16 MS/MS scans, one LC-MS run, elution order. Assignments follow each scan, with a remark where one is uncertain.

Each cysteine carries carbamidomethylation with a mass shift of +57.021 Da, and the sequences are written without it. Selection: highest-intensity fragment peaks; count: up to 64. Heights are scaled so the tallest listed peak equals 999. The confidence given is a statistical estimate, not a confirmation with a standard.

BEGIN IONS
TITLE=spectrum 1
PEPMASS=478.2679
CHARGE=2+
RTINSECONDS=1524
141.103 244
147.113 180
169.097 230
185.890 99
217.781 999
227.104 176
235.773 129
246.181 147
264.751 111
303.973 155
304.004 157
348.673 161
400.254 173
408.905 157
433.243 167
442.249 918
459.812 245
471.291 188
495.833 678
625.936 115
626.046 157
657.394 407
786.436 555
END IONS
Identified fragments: 147.113 y1, 246.181 y2, 400.254 y4, 471.291 y5, 657.394 y7, 786.436 y8, 442.249 y9^2, 169.097 b2, 433.243 y9-H2O^2, 141.103 a2, 227.104 internal-PE
Possible sequences:
- APESVAGPVK with an M+1 precursor 99%
Calculated mass: 953.5182 Da; Bond coverage: 7 of 9; Order not shown by the fragments: S4-V5, G7-P8

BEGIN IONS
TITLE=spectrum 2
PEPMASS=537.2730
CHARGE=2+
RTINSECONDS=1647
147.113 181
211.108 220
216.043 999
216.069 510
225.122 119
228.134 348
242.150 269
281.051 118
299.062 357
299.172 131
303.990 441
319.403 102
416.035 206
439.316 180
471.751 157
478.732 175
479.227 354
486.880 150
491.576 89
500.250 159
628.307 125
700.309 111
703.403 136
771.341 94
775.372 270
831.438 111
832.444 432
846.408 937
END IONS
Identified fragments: 147.113 y1, 500.250 y4, 628.307 y5, 775.372 y6, 846.408 y7, 228.134 b2, 299.172 b3, 478.732 y8-H2O^2, 479.227 y8-NH3^2, 211.108 b2-NH3
Possible sequences:
- VQAFQHTDK 99%
Calculated mass: 1072.5302 Da; Error: +1.2 ppm; Bond coverage: 5 of 8; Order not shown by the fragments: V1-Q2, H6-D8

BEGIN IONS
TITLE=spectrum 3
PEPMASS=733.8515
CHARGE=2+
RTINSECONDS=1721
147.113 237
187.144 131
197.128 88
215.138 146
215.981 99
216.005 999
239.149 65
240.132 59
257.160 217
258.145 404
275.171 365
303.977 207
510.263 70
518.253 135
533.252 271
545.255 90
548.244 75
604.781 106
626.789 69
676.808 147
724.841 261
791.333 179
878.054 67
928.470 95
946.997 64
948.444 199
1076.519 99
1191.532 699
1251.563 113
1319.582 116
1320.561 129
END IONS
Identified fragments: 147.113 y1, 275.171 y2, 518.253 y4, 533.252 y8^2, 1251.563 y10, 676.808 y11^2, 215.138 b2, 948.444 b8, 1191.532 b10, 1319.582 b11, 257.160 y2-H2O, 258.145 y2-NH3, 197.128 b2-H2O, 187.144 a2, 724.841 parent-NH3^2, 548.244 internal-DFRE
Possible sequences:
- LTADFREDQDQK with an M+1 precursor 99%
Calculated mass: 1464.6845 Da; Bond coverage: 6 of 11; Order not shown by the fragments: A3-D4, F5-D8, Q9-D10

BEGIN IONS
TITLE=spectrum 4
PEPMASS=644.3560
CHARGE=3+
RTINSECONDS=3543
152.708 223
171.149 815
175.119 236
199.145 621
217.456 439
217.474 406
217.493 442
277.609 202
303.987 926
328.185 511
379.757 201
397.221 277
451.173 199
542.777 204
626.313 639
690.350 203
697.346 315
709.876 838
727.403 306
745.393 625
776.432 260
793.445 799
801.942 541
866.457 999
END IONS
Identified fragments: 175.119 y1, 793.445 y6, 397.221 y6^2, 709.876 y12^2, 745.393 y13^2, 801.942 y14^2, 866.457 y15^2, 199.145 b2, 328.185 b3, 171.149 a2, 626.313 internal-PATQLD
Possible sequences:
- VVEIAPATQLDPHLRDR with an M+1 precursor 90%
Calculated mass: 1929.0432 Da; Bond coverage: 6 of 16; Order not shown by the fragments: P6-D11, P12-D16

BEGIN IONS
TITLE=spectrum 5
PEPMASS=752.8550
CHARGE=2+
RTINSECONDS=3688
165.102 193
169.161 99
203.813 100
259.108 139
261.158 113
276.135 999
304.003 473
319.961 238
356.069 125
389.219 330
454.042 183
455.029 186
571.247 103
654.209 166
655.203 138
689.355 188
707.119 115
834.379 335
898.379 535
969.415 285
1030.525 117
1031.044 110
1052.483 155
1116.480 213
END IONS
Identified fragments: 898.379 y7, 969.415 y8, 1116.480 y9, 276.135 b2, 389.219 b3, 834.379 y7-CH4SO, 1052.483 y9-CH4SO, 259.108 b2-NH3, 261.158 internal-IF
Possible sequences:
- FQIFAPNQQQM[Oxidation]H 90%
Calculated mass: 1503.6929 Da; Error: +1.7 ppm; Bond coverage: 4 of 11; Order not shown by the fragments: F1-Q2, P6-H12

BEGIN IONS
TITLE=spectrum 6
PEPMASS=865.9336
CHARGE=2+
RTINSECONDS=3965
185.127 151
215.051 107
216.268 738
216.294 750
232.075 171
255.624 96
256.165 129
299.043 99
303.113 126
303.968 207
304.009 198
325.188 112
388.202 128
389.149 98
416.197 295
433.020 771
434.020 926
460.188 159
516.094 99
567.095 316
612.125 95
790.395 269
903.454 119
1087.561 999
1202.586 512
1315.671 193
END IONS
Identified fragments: 790.395 y7, 1087.561 y10, 1202.586 y11, 1315.671 y12, 185.127 b2, 256.165 b3, 416.197 b4, 388.202 a4, 303.113 internal-AAC, 389.149 internal-CID, 460.188 internal-ACID
Possible sequences:
- IAACIDPSIGLTDEQK 90%
Calculated mass: 1729.8557 Da; Error: -1.7 ppm; Bond coverage: 6 of 15; Order not shown by the fragments: I1-A2, P7-I9, G10-K16

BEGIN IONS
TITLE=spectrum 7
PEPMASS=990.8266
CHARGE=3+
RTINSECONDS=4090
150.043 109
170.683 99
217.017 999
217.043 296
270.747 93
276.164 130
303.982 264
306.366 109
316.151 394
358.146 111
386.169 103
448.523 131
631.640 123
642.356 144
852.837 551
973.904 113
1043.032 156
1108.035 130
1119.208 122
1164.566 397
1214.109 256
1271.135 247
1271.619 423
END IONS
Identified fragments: 1164.566 y21^2, 1214.109 y22^2, 1271.135 y23^2, 316.151 b3, 642.356 b6
Possible sequences:
- SDLLNVDEGLERPM[Oxidation]SAASQTSIVVHER with an M+1 precursor 60%

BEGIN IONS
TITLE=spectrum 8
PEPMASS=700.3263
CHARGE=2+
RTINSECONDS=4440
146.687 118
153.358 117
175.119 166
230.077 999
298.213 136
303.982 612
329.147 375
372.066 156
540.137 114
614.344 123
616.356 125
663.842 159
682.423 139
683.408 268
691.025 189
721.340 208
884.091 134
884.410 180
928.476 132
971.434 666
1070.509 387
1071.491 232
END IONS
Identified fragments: 175.119 y1, 721.340 y5, 884.410 y6, 971.434 y7, 1070.509 y8, 230.077 b2, 329.147 b3
Possible sequences:
- DNVVSYFHFDR with an M+1 precursor 99%
Calculated mass: 1397.6364 Da; Bond coverage: 6 of 10; Order not shown by the fragments: D1-N2, F7-D10

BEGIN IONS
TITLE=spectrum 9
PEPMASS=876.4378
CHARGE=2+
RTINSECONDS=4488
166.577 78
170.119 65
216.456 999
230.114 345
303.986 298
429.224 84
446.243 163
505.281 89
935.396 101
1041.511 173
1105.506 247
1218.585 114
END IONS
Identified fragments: 446.243 y4, 935.396 y9, 1105.506 y11, 1218.585 y12, 230.114 b2, 429.224 y4-NH3, 1041.511 y11-CH4SO
Possible sequences:
- TQVGFIGLGNM[Oxidation]GNPMAK with an M+1 precursor 85%
Calculated mass: 1749.8542 Da; Bond coverage: 5 of 16; Order not shown by the fragments: T1-Q2, V3-F5, G7-L8, G9-N13, P14-K17

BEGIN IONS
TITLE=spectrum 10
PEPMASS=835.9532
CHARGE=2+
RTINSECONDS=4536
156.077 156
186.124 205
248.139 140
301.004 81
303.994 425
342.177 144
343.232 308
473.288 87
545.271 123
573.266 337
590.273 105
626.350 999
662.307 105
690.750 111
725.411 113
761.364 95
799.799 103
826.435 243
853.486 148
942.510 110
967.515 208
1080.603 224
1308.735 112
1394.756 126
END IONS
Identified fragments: 343.232 y3, 626.350 y6, 725.411 y7, 853.486 y9, 967.515 y10, 1080.603 y11, 1394.756 y14, 573.266 b5-NH3, 248.139 a2, 826.435 parent-H2O^2, 342.177 internal-NGAV
Possible sequences:
- QFSNILNGAVPGEPVK with an M+1 precursor 90%
Calculated mass: 1668.8835 Da; Bond coverage: 7 of 15; Order not shown by the fragments: Q1-F2, S3-I5, G8-A9, P11-E13, P14-K16

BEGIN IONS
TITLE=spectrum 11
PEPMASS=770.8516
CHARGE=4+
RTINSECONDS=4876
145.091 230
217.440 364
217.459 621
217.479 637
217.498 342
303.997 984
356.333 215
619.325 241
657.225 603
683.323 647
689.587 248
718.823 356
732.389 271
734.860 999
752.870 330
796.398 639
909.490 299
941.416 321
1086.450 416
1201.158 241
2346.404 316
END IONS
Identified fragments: 683.323 y5, 796.398 y6, 909.490 y7, 941.416 b17^2
Possible sequences:
- QTAVDISSHHELSSMEECEIIFDM[Oxidation]VR with an M+1 precursor 60%

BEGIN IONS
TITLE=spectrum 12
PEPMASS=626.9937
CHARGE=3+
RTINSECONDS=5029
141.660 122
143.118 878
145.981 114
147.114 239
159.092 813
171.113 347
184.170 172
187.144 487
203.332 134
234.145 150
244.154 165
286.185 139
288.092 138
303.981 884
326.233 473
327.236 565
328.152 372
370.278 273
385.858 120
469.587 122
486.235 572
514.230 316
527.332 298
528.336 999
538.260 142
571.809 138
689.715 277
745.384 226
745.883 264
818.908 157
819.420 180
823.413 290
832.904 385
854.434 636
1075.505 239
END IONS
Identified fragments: 147.114 y1, 234.145 y2, 823.413 y7, 1075.505 y9, 538.260 y9^2, 745.384 y13^2, 818.908 y14^2, 854.434 y15^2, 171.113 b2, 143.118 a2, 745.883 y13^2 M+1
Possible sequences:
- AVAFSITLHDPSEYLSK with an M+1 precursor 90%
Calculated mass: 1876.9571 Da; Bond coverage: 7 of 16; Order not shown by the fragments: A1-V2, S5-L8, H9-D10, P11-L15

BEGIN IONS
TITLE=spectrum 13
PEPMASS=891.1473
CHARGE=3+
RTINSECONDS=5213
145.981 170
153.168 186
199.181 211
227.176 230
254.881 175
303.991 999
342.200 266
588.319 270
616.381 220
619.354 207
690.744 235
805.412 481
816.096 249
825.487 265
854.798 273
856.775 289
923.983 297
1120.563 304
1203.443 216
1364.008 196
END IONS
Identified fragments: 616.381 y6, 619.354 y12^2, 805.412 y16^2, 227.176 b2, 342.200 b3, 825.487 b7, 923.983 b17^2, 199.181 a2
Possible sequences:
- ILDLLEQHVAEGDVSVQHAGLSALR with an M+1 precursor 90%
Calculated mass: 2669.4137 Da; Bond coverage: 7 of 24; Order not shown by the fragments: L4-Q7, H8-V9, A10-D13, V14-Q17, H18-A19, G20-R25

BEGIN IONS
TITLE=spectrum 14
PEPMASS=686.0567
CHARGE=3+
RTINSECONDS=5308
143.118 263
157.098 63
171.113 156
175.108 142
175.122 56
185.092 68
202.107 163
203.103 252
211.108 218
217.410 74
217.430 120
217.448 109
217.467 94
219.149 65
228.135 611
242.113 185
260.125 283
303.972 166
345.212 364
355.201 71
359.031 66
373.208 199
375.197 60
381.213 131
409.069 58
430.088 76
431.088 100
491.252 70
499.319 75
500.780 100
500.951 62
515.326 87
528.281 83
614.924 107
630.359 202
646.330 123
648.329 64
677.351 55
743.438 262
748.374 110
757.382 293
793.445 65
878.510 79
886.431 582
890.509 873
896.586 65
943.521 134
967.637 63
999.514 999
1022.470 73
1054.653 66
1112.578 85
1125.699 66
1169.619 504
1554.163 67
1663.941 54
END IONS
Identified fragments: 499.319 y5, 896.586 y9, 967.637 y10, 1054.653 y11, 1125.699 y12, 793.445 y16^2, 878.510 y18^2, 171.113 b2, 143.118 a2
Possible sequences:
- AVEGLETMVASAGLVKPGVVK with an M+1 precursor 90%
Calculated mass: 2054.1446 Da; Bond coverage: 8 of 20; Order not shown by the fragments: A1-V2, G4-L5, E6-V9, G13-K16, P17-K21

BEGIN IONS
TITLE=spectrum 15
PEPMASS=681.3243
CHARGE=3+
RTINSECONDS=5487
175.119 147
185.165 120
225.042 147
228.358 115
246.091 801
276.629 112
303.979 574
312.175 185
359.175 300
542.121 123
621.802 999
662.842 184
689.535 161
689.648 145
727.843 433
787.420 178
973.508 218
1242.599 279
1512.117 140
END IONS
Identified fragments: 175.119 y1, 312.175 y2, 787.420 y6, 973.508 y7, 1242.599 y10, 621.802 y10^2, 727.843 y12^2, 246.091 b2, 359.175 b3
Possible sequences:
- MNIVEPDPGDWNTFLHR with an M+1 precursor 99%
Calculated mass: 2039.9523 Da; Bond coverage: 8 of 16; Order not shown by the fragments: M1-N2, V4-E5, P6-D7, P8-D10, N12-L15

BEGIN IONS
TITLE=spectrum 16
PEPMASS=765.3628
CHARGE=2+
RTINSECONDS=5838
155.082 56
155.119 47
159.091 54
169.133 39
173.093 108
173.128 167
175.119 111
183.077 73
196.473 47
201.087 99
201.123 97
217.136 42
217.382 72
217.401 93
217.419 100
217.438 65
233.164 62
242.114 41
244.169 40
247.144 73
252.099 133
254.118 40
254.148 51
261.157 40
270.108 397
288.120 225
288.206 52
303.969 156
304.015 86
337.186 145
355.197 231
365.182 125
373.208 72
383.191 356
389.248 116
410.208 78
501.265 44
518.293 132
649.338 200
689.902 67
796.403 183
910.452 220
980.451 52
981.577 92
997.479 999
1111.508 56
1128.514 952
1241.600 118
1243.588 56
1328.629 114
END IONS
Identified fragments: 175.119 y1, 288.206 y2, 389.248 y3, 518.293 y4, 649.338 y5, 796.403 y6, 910.452 y7, 997.479 y8, 1128.514 y9, 1241.600 y10, 1328.629 y11, 201.087 b2, 288.120 b3, 501.265 y4-NH3, 980.451 y8-NH3, 1111.508 y9-NH3, 183.077 b2-H2O, 270.108 b3-H2O, 383.191 b4-H2O, 173.093 a2, 173.128 internal-SI-CO, 201.123 internal-SI
Possible sequences:
- EASIMSNFMETLR with an M+1 precursor 99%
Calculated mass: 1527.7062 Da; Bond coverage: 11 of 12; Order not shown by the fragments: E1-A2

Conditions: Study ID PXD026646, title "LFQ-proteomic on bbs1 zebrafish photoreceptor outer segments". Taxonomy: Danio rerio. The proteins had been digested by trypsin. Mass spectrometer Q Exactive HF, fragmentation HCD.